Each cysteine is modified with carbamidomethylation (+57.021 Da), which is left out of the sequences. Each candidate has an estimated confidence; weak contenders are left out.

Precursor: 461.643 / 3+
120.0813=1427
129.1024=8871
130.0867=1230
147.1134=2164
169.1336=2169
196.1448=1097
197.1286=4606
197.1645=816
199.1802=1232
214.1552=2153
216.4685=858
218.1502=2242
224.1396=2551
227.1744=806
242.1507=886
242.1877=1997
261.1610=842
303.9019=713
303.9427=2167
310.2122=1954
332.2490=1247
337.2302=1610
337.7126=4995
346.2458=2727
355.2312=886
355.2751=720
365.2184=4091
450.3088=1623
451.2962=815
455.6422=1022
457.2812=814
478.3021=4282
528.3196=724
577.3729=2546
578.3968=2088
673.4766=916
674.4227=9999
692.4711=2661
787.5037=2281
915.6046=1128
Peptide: QLILKLPVIFAK
How sure: 0.99
Modified residues: none | Formula: C69H119N15O14 | Theoretical neutral mass: 1381.9061 Da | From protein: EH domain-containing protein 2 (Ehd2, Q8BH64) | Taxon: Mus musculus | Observed mass: 1381.907 Da
Ion assignments:
- y1, 147.1134
- y2, 218.1502
- y3, 365.2184
- y4, 478.3021
- y5, 577.3729
- y6, 674.4227
- y6^2+, 337.7126
- y7, 787.5037
- y8, 915.6046
- b2, 242.1507
- b3, 355.2312
- y1-H2O, 129.1024
- y1-NH3, 130.0867
- b2-H2O, 224.1396
- b4-H2O, 450.3088
- b4-NH3, 451.2962
- b5-H2O, 578.3968
- b6-NH3, 692.4711
- b6-H2O^2+, 346.2458
- a2, 214.1552
- precursor-H2O^3+, 455.6422
- int. PV-CO, 169.1336
- int. PV, 197.1286
- int. LI-CO, 199.1802
- int. LI, 227.1744
- int. LK, 242.1877
- int. IF, 261.1610
- int. LPV, 310.2122
- int. PVIF, 457.2812
- int. PVIFA, 528.3196
- imm F, 120.0813

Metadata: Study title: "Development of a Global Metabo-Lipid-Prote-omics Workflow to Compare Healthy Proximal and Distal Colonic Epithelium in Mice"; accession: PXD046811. The sample was sourced from Mus musculus. Experimental condition: genotype: wild type; health: healthy. The peptides result from digestion with trypsin. Spectra were acquired by HCD fragmentation; the instrument was Q Exactive HF-X.